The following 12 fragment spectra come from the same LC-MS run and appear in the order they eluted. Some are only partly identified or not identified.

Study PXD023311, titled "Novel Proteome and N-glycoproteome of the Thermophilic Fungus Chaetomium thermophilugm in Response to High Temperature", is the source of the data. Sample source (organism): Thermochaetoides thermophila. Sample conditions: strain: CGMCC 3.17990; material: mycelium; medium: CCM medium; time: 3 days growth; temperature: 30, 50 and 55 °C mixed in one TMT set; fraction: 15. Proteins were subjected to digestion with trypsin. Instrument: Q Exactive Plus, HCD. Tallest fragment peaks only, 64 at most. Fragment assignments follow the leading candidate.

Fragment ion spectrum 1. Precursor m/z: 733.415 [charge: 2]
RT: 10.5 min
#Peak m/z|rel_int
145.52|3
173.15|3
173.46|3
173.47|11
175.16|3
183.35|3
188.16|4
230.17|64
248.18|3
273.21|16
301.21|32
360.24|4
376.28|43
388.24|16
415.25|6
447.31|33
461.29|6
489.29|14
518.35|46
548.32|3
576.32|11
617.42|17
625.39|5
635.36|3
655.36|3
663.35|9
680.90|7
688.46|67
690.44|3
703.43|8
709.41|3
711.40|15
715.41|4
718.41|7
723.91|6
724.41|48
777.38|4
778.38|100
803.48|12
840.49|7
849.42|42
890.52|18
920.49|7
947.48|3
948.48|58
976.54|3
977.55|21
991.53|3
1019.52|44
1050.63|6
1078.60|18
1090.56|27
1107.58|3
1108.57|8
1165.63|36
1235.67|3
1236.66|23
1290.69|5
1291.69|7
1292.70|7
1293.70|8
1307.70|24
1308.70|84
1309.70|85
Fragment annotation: no ion series assigned
Sequence: unassigned

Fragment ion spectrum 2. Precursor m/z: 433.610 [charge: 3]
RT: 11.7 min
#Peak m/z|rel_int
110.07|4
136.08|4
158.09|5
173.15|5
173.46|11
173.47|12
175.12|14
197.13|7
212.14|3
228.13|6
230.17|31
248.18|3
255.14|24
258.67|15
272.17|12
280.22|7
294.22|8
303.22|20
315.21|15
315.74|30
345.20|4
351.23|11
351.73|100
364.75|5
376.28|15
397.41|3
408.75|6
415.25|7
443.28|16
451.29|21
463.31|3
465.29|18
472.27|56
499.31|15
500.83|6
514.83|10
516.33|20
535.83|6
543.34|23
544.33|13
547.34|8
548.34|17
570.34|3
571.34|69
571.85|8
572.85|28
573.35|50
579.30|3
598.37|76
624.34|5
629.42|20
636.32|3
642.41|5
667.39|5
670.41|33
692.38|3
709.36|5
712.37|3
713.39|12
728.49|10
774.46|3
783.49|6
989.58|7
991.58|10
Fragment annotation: no ion series assigned
Sequence: no reliable match

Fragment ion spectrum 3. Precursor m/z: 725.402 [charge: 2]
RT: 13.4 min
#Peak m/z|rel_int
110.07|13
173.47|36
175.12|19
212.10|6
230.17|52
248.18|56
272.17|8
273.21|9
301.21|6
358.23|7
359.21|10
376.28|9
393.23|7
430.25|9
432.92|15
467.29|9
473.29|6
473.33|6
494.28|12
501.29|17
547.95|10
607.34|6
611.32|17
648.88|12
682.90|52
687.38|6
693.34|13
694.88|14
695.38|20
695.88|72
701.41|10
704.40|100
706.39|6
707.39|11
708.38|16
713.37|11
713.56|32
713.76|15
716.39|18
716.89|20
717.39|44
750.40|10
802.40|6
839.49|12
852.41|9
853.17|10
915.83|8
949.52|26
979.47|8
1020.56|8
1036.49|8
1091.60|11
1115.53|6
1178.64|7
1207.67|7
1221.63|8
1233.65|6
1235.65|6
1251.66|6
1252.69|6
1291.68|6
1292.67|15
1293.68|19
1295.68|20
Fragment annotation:
y(1)	175.12
intact tag	230.17
y(2)	272.17
b(1)	359.21
b(2)	430.25
a(3)	473.29
b(3)	501.29
prec-NH3++	716.89
b(6)	839.49
y(8)	949.52
y(9)	1020.56
y(10)	1091.60
b(9)	1178.64
Sequence: (+229.16)-EAAPQLPNQPR
Conf.: 80%
Not ruled out: nothing close

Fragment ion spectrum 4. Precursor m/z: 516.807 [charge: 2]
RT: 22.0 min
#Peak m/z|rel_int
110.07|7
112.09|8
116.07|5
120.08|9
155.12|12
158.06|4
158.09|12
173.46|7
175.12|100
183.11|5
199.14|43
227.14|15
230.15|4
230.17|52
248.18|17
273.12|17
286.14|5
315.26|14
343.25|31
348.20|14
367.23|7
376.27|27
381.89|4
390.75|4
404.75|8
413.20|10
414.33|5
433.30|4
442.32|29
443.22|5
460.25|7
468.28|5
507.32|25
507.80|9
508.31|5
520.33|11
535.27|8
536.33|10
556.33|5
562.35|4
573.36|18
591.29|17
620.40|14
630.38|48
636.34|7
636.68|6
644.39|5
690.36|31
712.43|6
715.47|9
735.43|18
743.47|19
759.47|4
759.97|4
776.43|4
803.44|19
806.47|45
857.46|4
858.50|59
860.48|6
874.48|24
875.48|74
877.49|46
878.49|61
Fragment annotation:
imm. R-NH3	112.09
y(1)-NH3	158.09
y(1)	175.12
intact tag	230.17
y(2)-NH3	273.12
internal GLD	286.14
a(1)	315.26
b(1)	343.25
a(2)	414.33
b(2)	442.32
y(4)-NH3	443.22
y(4)	460.25
prec-H2O++	507.80
b(3)	573.36
y(5)	591.29
b(4)	630.38
y(6)	690.36
a(5)	715.47
b(5)	743.47
b(6)	858.50
Sequence: (+229.16)-LVMGLDR
Conf.: 90%
Not ruled out: nothing close
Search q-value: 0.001; Source protein: Nuclear cap-binding protein subunit 2 (CTHT_0022620, G0S4F4); Protein's organism: Chaetomium thermophilum

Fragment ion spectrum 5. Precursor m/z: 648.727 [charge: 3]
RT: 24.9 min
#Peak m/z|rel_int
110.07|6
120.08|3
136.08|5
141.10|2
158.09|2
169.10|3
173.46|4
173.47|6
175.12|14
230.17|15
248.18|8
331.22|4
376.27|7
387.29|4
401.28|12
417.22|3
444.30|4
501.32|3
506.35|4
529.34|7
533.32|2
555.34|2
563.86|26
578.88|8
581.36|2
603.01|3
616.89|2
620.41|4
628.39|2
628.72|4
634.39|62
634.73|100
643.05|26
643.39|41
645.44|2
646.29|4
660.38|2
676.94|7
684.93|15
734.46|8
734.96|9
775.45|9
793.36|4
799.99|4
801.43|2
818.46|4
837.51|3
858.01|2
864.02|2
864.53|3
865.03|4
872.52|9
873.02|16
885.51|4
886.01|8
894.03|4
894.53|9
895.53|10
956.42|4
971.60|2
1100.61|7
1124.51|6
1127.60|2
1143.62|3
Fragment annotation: no ion series assigned
Sequence: unidentified

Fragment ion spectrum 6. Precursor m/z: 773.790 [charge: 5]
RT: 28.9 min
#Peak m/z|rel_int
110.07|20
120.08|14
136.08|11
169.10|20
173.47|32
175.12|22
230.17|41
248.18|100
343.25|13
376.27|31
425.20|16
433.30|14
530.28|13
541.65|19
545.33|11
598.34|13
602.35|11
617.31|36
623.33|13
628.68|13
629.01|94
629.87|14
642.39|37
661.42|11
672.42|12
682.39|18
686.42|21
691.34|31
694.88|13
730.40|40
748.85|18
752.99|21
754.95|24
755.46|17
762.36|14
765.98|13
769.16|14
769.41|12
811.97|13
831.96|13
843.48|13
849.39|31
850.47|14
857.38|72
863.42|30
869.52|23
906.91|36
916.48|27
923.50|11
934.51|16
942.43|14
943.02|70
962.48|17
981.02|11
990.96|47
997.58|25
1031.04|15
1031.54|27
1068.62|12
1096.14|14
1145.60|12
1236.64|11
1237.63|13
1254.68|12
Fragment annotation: no ion series assigned
Sequence: unassigned

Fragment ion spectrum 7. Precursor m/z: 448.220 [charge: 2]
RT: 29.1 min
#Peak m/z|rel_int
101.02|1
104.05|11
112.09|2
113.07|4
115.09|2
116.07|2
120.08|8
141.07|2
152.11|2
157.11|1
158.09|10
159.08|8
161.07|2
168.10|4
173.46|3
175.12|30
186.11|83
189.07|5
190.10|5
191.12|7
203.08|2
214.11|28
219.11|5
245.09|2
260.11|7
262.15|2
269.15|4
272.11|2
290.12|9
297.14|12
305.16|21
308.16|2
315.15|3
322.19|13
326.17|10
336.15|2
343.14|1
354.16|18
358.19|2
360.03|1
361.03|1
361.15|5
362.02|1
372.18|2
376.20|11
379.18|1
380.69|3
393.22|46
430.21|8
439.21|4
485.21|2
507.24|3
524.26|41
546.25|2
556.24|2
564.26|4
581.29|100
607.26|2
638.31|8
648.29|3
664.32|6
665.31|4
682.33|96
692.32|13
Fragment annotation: no ion series assigned
Sequence: not identified

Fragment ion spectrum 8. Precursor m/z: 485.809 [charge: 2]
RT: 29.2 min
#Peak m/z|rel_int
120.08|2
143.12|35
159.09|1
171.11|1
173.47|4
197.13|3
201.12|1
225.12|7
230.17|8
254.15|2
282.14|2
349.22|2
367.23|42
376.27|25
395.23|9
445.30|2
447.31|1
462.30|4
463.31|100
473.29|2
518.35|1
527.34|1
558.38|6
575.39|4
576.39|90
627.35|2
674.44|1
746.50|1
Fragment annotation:
internal LS	201.12
intact tag	230.17
a(3)	254.15
b(3)	282.14
a(4)	367.23
y(1)	376.27
b(4)	395.23
y(2)-H2O	445.30
y(2)	463.31
y(3)-H2O	558.38
y(3)	576.39
Sequence: (+42.01)-APALLSK(+229.16)
Conf.: 60%
Not ruled out: (+42.01)-APAILSK(+229.16) (confidence 5%)
Mass alone cannot separate the I and L versions.

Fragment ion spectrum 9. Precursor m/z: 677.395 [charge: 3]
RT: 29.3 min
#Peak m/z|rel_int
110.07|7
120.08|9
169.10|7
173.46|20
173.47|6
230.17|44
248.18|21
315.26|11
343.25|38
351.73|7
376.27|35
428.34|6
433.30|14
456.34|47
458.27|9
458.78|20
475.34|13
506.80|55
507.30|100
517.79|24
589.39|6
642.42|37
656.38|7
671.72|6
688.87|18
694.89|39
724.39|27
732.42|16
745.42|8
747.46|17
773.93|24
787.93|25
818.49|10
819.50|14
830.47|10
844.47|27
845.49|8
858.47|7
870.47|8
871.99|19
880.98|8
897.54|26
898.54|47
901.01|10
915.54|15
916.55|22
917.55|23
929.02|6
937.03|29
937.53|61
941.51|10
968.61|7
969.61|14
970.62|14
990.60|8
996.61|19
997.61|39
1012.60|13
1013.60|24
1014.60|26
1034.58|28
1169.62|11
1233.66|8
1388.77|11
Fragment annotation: no ion series assigned
Sequence: no peptide assigned

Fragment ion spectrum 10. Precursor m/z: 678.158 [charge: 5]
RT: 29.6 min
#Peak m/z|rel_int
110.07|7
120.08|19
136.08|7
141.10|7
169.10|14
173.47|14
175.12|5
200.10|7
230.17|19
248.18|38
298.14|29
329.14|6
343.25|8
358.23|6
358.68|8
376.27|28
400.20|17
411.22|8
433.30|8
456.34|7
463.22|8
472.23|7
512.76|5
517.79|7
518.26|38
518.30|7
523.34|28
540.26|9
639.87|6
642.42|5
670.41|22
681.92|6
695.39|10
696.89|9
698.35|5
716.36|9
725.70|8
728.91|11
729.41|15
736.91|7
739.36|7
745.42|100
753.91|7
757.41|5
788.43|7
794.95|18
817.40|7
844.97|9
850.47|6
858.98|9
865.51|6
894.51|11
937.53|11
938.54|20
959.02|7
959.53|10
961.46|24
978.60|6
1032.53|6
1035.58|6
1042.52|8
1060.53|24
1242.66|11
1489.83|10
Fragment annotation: no ion series assigned
Sequence: no confident match

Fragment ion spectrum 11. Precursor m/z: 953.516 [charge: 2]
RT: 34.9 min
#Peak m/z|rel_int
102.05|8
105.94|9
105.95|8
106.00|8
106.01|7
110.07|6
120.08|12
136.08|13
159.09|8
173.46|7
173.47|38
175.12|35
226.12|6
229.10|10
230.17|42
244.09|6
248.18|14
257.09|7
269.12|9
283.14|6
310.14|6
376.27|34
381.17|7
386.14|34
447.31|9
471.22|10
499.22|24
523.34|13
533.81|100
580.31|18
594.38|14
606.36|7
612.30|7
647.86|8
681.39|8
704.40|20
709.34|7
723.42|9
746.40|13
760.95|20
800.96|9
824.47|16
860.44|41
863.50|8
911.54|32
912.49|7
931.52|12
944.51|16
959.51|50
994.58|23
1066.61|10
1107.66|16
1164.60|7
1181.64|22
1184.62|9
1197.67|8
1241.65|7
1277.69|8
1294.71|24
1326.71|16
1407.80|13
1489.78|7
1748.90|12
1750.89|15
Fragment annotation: no ion series assigned
Sequence: not identified

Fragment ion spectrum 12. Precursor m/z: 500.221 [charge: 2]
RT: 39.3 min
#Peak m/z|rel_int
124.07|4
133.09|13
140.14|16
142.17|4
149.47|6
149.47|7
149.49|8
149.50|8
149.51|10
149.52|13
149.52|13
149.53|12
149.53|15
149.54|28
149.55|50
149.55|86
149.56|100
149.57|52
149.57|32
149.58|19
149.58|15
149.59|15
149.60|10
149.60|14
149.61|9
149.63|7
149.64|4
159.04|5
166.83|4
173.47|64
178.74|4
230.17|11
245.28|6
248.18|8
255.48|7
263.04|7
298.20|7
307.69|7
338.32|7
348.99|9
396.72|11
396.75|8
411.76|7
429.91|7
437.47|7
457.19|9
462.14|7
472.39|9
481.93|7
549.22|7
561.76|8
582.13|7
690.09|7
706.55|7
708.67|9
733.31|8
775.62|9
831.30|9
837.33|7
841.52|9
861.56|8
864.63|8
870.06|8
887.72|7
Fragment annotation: no ion series assigned
Sequence: none found